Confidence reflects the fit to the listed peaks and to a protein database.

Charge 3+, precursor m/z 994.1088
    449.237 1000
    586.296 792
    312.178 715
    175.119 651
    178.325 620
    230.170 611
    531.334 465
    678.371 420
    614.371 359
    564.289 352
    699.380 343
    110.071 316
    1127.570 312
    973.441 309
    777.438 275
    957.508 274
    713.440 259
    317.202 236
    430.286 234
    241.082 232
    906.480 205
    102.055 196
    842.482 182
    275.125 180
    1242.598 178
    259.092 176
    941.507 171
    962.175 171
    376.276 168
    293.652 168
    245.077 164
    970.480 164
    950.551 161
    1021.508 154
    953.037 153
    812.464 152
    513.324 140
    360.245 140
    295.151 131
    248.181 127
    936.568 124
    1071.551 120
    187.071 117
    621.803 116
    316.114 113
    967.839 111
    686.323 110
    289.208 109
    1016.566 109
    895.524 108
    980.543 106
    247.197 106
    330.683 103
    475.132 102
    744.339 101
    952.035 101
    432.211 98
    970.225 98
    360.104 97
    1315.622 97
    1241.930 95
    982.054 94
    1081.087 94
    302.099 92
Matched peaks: 449.237: y3, 586.296: y4, 312.178: y2, 175.119: y1, 230.170: cleaved tag, 531.334: b3, 678.371: b4, 614.371: b4-CH4SO, 564.289: y9^2, 699.380: y5, 110.071: imm. H, 1127.570: y9, 777.438: b5, 957.508: b7-CH4SO, 713.440: b5-CH4SO, 317.202: b1, 430.286: b2, 241.082: int EE-H2O, 906.480: b6, 102.055: imm. E, 842.482: b6-CH4SO, 275.125: int HH, 1242.598: y10, 259.092: int EE, 941.507: y7, 293.652: y4^2, 245.077: int ED, 1021.508: b7, 812.464: y6, 513.324: b3-H2O, 295.151: y2-NH3, 1071.551: b8-CH4SO, 187.071: int GE, 621.803: y10^2, 316.114: int GEE, 686.323: y11^2, 289.208: a1, 475.132: int EDDD, 432.211: y3-NH3, 360.104: int EDD, 1315.622: b10-CH4SO, 302.099: int EDG
Best candidate: (+229.16)-SLTM(+15.99)VEDNEDDDEDGEELLHHHR
Match confidence: near certain, 99%
Molecular formula: C118[13C]4H187N34[15N]O50S
Monoisotopic mass: 2979.2991 Da
Backbone bonds with an ion: 17 of 22
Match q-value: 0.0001

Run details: Material from Mus musculus was analysed. Conditions of this sample: strain: C57BL/6J; material: quadriceps muscle; extract: TiO2 phosphopeptide enrichment (acetyl-lysine flow-through); sex: male; mixed groups: young, aged, aged + Corylin, pooled reference. The digesting enzyme was trypsin. Instrument of acquisition: Orbitrap Fusion Lumos.